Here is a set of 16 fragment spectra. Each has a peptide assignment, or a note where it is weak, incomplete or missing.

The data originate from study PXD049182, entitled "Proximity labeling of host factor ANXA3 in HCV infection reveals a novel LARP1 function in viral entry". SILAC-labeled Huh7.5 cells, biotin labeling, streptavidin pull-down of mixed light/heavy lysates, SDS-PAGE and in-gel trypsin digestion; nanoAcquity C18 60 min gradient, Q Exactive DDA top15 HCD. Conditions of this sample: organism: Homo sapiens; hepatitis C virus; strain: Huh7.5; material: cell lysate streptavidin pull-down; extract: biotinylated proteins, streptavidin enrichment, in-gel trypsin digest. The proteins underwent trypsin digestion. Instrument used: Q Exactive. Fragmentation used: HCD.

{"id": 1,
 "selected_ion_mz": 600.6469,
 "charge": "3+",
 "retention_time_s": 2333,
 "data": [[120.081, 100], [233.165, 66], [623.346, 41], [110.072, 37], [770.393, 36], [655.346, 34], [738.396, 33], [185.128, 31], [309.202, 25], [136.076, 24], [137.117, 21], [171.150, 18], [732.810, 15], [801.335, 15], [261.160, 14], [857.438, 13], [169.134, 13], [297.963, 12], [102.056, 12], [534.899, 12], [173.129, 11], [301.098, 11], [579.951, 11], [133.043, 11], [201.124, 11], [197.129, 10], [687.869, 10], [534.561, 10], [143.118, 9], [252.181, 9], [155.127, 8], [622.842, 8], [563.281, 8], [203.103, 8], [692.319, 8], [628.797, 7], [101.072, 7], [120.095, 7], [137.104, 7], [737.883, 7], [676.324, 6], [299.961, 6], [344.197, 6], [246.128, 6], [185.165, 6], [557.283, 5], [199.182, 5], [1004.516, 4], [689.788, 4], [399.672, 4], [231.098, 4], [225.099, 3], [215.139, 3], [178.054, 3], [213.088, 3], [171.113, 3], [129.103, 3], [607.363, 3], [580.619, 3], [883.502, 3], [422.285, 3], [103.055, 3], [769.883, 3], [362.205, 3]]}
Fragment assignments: 185.128 y1 | 557.283 y10^2+ | 655.346 y12^2+ | 770.393 y14^2+ | 261.160 b2 | 362.205 b3 | 623.346 y12-CH4SO^2+ | 738.396 y14-CH4SO^2+ | 344.197 b3-H2O | 233.165 a2 | 102.056 imm(E) | 120.081 imm(F)
Best candidate: FITEPVSGAEM(+15.99)GTLR(+10.01)R(+10.01)
Assignment confidence: 45%

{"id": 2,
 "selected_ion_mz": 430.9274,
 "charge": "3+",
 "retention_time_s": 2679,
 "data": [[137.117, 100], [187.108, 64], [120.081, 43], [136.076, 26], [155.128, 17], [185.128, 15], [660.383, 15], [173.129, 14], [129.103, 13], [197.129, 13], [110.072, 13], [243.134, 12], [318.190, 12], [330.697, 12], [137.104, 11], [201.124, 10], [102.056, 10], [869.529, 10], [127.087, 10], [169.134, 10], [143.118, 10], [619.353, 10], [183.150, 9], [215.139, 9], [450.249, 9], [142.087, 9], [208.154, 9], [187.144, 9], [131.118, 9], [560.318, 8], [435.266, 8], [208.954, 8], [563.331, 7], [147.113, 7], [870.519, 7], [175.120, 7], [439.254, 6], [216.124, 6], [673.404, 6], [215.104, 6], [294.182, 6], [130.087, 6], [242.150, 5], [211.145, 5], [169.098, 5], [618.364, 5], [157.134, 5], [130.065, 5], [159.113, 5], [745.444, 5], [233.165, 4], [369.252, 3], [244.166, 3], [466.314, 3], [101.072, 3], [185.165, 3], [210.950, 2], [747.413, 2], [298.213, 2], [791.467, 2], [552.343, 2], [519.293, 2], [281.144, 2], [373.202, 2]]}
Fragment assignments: 155.128 y1 | 318.190 y2 | 560.318 y4 | 673.404 y5 | 869.529 y7 | 435.266 y7^2+ | 215.104 b2 | 137.117 y1-H2O | 187.108 a2 | 439.254 internal PVIE | 552.343 internal PVIEL | 102.056 imm(E) | 136.076 imm(Y)
Best candidate: DVAK(+8.01)PVIELYK(+8.01)
Assignment confidence: 90%

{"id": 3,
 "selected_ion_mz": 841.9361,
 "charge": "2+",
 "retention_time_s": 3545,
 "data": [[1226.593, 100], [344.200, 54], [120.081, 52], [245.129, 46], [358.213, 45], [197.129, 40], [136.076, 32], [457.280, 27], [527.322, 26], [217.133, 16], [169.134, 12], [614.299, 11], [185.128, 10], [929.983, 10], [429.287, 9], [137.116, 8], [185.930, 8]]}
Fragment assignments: 185.128 y1 | 527.322 y4 | 1226.593 y11 | 197.129 b2 | 344.200 b3 | 457.280 b4 | 169.134 a2 | 429.287 a4 | 217.133 internal PF-CO | 245.129 internal PF | 358.213 internal PFL | 120.081 imm(F)
Best candidate: VPFLPGDSDLDQLTR(+10.01)
Assignment confidence: 85%

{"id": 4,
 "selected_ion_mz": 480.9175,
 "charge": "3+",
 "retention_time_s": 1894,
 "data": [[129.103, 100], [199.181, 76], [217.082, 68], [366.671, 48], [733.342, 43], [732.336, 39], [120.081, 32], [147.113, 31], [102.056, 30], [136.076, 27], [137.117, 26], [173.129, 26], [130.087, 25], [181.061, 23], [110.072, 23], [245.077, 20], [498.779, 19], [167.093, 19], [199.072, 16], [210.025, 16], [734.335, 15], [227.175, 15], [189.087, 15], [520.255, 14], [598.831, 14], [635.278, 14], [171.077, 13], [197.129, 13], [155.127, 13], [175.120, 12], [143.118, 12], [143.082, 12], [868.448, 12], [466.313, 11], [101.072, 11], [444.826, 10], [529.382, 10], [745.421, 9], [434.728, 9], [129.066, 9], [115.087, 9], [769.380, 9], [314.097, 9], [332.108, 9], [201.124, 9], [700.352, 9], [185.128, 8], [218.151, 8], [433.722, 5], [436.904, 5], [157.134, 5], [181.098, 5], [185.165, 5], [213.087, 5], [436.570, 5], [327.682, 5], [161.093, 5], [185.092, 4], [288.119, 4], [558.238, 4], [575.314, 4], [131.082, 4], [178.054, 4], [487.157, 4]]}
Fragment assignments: 147.113 y1 | 218.151 y2 | 327.682 y5^2+ | 769.380 y6 | 868.448 y7 | 434.728 y7^2+ | 498.779 y8^2+ | 598.831 y10^2+ | 245.077 b2 | 332.108 b3 | 129.103 y1-H2O | 130.087 y1-NH3 | 201.124 y2-NH3 | 314.097 b3-H2O | 217.082 a2 | 102.056 imm(E) | 110.072 imm(H)
Best candidate: DESLKVDEH(+57.02)LAK
Assignment confidence: 50%
Alternative assignments: DESLKVDE(+57.02)HLAK [20%]
Too few site-determining ions to place the modification firmly.

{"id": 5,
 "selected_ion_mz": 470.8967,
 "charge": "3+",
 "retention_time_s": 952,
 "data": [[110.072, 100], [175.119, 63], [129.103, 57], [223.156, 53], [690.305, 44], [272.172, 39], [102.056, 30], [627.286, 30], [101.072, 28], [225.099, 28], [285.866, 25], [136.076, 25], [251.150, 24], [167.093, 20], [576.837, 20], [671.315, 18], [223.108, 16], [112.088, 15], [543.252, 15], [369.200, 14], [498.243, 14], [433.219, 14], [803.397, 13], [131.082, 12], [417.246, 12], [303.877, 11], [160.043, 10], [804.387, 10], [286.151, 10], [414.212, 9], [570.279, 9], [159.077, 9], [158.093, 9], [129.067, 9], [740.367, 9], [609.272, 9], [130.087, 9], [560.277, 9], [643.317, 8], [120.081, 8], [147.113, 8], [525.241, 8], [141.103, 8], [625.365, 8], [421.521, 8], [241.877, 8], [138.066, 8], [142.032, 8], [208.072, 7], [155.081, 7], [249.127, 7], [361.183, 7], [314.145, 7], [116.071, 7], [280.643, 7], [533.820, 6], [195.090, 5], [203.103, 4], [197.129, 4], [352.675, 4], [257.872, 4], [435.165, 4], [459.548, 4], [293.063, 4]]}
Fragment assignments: 175.119 y1 | 369.200 y2 | 498.243 y3 | 627.286 y4 | 314.145 y4^2+ | 740.367 y5 | 286.151 b2 | 543.252 b4 | 671.315 b5 | 158.093 y1-NH3 | 609.272 y4-H2O | 525.241 b4-H2O | 102.056 a1 | 643.317 a5 | 414.212 internal REQ | 101.072 imm(Q) | 110.072 imm(H) | 112.088 imm(R-NH3)
Best candidate: EREQQIEEH(+57.02)R
Assignment confidence: 90%

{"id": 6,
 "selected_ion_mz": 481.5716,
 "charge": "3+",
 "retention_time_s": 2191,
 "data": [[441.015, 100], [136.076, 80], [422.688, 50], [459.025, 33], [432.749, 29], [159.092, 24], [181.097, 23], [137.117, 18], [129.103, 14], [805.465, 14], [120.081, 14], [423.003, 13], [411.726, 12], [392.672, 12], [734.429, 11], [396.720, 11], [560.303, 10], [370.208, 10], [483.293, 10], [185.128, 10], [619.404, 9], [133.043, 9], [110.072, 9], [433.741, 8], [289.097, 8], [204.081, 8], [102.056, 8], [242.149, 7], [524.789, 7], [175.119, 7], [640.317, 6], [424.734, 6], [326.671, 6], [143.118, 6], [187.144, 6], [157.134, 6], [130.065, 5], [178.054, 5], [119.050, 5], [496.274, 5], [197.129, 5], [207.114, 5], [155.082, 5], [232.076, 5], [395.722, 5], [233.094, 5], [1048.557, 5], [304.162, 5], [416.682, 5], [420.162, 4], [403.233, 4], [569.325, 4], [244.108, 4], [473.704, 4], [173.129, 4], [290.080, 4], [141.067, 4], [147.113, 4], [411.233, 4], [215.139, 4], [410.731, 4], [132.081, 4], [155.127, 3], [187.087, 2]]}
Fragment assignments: 185.128 y1 | 242.149 y2 | 370.208 y3 | 483.293 y4 | 619.404 y5 | 734.429 y6 | 805.465 y7 | 403.233 y7^2+ | 496.274 y8^2+ | 1048.557 y9 | 524.789 y9^2+ | 560.303 y10^2+ | 640.317 y11^2+ | 289.097 internal C(+57.02)AG | 133.043 imm(C(cam)) | 136.076 imm(Y) | 159.092 imm(W)
Best candidate: YC(+57.02)AGWADK(+8.01)IQGR(+10.01)
Assignment confidence: 99%

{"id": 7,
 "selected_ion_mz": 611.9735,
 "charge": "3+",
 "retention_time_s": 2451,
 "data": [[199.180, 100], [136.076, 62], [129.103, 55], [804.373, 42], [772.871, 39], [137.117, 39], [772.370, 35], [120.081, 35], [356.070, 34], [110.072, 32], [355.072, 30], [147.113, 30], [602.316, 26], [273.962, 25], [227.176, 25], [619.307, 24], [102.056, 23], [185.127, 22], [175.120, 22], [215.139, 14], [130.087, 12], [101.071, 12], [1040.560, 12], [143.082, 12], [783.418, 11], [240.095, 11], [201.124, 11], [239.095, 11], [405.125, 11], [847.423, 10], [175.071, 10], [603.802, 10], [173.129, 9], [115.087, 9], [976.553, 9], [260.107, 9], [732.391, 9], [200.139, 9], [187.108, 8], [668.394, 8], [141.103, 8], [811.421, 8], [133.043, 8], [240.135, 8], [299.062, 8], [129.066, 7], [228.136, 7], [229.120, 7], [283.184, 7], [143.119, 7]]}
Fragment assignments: 185.127 y1 | 619.307 y5 | 732.391 y6 | 847.423 y7 | 1040.560 y9 | 602.316 y10^2+ | 804.373 y14^2+ | 227.176 b2 | 668.394 y6-CH4SO | 976.553 y9-CH4SO | 772.370 y14-CH4SO^2+ | 199.180 a2 | 405.125 internal SSDD | 136.076 imm(Y) | 772.871 y14-CH4SO^2+ isotope
Best candidate: ILSSDDYGK(+8.01)DLTSVM(+15.99)R(+10.01)
Assignment confidence: 90%

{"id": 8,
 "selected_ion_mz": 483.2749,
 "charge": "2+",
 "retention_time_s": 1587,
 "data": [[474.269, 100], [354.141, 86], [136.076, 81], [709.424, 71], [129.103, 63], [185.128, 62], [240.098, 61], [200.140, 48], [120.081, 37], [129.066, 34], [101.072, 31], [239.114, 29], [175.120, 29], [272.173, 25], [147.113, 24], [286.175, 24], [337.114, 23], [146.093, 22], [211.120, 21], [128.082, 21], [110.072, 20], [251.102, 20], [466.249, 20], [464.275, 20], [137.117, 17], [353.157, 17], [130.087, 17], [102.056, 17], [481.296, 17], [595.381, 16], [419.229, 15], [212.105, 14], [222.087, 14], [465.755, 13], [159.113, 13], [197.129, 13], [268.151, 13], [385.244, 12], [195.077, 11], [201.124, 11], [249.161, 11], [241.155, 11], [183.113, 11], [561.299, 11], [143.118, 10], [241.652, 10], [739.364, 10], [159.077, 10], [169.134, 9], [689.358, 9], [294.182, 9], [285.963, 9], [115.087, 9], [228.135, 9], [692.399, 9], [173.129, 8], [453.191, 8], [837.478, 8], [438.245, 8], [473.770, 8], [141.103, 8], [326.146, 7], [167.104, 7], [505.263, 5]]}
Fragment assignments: 185.128 y1 | 286.175 y2 | 385.244 y3 | 241.652 y4^2+ | 595.381 y5 | 709.424 y6 | 837.478 y7 | 692.399 y6-NH3 | 239.114 b2-H2O | 240.098 b2-NH3 | 353.157 b3-H2O | 354.141 b3-NH3 | 101.072 a1 | 474.269 precursor-H2O^2+
Best candidate: QQNLPVTR(+10.01)
Assignment confidence: 99%

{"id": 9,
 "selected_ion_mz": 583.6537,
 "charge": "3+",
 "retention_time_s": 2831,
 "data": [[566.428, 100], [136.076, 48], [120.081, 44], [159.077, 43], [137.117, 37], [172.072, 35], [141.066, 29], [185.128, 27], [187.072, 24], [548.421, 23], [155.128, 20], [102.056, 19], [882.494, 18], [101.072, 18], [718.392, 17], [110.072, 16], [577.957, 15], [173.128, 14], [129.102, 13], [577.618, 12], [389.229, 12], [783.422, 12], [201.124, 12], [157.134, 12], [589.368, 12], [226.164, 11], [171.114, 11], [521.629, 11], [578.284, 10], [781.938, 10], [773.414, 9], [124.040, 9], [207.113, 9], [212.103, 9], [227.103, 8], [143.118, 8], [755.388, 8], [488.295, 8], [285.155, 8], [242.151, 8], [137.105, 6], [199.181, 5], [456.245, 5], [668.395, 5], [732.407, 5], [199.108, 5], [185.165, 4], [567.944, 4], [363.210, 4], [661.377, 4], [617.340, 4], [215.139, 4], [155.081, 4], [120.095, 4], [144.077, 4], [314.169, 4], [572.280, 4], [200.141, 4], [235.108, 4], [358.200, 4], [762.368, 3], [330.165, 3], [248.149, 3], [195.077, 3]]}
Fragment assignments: 155.128 y1 | 226.164 y2 | 389.229 y3 | 488.295 y4 | 617.340 y5 | 718.392 y6 | 781.938 y14^2+ | 521.629 y14^3+ | 187.072 b2 | 137.117 y1-H2O | 159.077 a2 | 330.165 internal TEV | 363.210 internal PEK(+8.01) | 661.377 internal PEK(+8.01)LGQ | 101.072 imm(Q) | 102.056 imm(E) | 136.076 imm(Y)
Best candidate: GEPEK(+8.01)LGQALTEVYAK(+8.01)
Assignment confidence: 80%

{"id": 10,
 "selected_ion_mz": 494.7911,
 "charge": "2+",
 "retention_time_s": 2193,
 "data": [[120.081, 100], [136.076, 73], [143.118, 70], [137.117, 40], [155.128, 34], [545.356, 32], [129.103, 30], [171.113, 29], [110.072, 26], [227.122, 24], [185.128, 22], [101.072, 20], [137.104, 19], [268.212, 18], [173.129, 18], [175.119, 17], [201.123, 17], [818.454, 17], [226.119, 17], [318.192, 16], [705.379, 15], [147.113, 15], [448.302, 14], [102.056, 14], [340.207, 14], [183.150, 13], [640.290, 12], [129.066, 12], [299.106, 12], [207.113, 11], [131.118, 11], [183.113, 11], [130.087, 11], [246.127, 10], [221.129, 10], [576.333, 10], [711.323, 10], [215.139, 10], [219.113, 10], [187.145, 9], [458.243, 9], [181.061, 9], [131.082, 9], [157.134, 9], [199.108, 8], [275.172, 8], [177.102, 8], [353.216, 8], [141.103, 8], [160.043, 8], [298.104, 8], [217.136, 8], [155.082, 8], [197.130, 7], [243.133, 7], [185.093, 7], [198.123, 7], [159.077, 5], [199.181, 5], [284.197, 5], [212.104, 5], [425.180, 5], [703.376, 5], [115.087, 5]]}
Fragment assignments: 155.128 y1 | 448.302 y4 | 545.356 y5 | 705.379 y6 | 171.113 b2 | 284.197 b3 | 137.117 y1-H2O | 143.118 a2
Best candidate: AVLC(+57.02)PPPVK(+8.01)
Assignment confidence: 85%
Alternative assignments: GLLETTVQK [5%]
Different peptides fit this precursor.

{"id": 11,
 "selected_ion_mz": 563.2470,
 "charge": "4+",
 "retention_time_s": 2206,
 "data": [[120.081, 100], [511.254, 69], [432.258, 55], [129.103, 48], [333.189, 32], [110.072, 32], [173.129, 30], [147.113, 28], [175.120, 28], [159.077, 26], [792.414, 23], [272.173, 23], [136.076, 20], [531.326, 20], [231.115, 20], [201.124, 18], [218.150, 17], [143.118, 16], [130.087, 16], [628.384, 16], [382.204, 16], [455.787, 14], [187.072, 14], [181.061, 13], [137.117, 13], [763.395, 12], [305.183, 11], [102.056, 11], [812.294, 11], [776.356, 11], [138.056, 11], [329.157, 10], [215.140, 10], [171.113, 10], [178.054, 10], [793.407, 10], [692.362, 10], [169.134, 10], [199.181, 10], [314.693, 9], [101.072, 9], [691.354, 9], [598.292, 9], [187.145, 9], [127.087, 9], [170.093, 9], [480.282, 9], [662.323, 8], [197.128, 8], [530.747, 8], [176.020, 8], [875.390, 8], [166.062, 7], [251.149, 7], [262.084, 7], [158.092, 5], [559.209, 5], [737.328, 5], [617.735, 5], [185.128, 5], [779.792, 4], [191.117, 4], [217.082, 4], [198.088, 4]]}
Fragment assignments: 175.120 y1 | 333.189 y3 | 432.258 y4 | 531.326 y5 | 628.384 y6 | 314.693 y6^2+ | 262.084 b2 | 158.092 y1-NH3 | 198.088 b2-CH4SO | 110.072 imm(H)
Best candidate: NM(+15.99)VHPNVIC(+57.02)DGC(+57.02)NGPVVGTR + a potassium ion in place of a proton (+37.956 Da) (site open)
Assignment confidence: 40%

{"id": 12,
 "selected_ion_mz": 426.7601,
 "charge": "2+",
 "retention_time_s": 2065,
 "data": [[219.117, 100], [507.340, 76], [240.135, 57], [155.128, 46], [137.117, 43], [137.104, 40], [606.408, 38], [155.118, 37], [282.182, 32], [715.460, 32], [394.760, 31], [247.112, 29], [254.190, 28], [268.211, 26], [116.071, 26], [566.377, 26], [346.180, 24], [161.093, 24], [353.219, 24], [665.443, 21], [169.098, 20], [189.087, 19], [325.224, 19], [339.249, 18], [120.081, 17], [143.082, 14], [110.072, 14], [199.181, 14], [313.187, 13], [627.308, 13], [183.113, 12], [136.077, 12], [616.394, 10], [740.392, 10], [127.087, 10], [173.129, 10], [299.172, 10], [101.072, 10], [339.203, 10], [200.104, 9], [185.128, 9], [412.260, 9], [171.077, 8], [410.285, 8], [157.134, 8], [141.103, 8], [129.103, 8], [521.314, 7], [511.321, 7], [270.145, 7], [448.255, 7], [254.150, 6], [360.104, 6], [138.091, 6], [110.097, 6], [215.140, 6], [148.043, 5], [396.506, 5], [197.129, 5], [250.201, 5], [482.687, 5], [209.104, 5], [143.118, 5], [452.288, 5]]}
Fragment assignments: 155.128 y1 | 268.211 y2 | 339.249 y3 | 410.285 y4 | 507.340 y5 | 606.408 y6 | 247.112 b2 | 346.180 b3 | 137.117 y1-H2O | 250.201 y2-H2O | 183.113 b2-CH4SO | 282.182 b3-CH4SO | 219.117 a2 | 394.760 precursor-CH4SO^2+ | 240.135 internal PAA | 339.203 internal VPAA | 353.219 internal PAAL
Best candidate: M(+15.99)VVPAALK(+8.01)
Assignment confidence: 99%

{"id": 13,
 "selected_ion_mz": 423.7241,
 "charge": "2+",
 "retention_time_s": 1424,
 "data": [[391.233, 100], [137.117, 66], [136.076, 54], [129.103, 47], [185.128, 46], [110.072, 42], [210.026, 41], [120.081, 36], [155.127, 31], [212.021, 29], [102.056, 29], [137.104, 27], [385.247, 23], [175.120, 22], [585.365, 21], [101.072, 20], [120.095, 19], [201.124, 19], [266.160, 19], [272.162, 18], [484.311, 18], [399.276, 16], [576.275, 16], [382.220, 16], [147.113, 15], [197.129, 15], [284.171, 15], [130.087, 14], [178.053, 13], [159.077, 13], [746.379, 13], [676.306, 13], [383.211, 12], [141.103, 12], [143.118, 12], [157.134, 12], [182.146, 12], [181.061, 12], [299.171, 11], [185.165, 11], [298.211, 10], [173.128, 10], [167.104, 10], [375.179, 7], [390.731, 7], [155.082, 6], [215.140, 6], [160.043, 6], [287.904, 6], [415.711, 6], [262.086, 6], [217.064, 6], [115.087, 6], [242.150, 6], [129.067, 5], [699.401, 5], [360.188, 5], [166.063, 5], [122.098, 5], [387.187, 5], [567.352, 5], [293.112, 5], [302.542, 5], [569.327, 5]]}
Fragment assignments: 185.128 y1 | 272.162 y2 | 385.247 y3 | 484.311 y4 | 585.365 y5 | 699.401 y6 | 262.086 b2 | 567.352 y5-H2O
Best candidate: M(+15.99)NTVLSR(+10.01)
Assignment confidence: 90%

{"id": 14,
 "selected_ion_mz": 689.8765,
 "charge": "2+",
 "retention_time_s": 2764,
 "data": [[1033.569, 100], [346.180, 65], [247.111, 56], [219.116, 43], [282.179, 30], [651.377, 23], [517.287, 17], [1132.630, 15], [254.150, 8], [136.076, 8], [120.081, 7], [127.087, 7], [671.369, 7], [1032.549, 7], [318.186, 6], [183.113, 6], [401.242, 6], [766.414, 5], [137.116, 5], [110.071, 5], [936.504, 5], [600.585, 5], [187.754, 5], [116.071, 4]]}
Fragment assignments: 282.179 y2 | 651.377 y6 | 766.414 y7 | 936.504 y9 | 1033.569 y10 | 517.287 y10^2+ | 1132.630 y11 | 247.111 b2 | 346.180 b3 | 183.113 b2-CH4SO | 219.116 a2 | 318.186 a3 | 254.150 internal VPG
Best candidate: M(+15.99)VVPGLDGAQIPR(+10.01)
Assignment confidence: 99%

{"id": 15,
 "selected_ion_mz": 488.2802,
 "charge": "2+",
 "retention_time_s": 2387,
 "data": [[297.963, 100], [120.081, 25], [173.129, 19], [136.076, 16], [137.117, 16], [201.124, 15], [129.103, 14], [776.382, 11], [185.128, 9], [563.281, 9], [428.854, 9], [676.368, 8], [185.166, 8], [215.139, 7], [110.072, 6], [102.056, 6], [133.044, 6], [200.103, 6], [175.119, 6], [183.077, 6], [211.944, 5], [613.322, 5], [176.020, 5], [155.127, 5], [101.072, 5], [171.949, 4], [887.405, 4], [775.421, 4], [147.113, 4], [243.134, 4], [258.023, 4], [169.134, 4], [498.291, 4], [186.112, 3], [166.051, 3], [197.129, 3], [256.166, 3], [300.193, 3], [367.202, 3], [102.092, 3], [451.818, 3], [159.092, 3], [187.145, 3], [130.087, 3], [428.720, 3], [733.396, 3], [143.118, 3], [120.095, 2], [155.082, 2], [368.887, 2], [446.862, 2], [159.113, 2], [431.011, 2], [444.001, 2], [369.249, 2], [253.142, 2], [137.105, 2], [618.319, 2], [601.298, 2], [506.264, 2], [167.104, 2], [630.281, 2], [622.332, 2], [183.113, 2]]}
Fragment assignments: 185.128 y1 | 506.264 y4 | 563.281 y5 | 676.368 y6 | 201.124 b2 | 300.193 b3 | 183.113 b2-H2O | 173.129 a2 | 136.076 imm(Y)
Best candidate: SLVLGGTYR(+10.01)
Assignment confidence: 75%

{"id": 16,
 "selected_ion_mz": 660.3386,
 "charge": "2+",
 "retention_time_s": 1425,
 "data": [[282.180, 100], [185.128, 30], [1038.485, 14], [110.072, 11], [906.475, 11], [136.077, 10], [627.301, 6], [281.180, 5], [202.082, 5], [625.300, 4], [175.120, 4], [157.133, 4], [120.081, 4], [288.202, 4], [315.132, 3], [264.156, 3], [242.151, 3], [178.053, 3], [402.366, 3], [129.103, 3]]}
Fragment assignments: nothing assigned
Best candidate: none found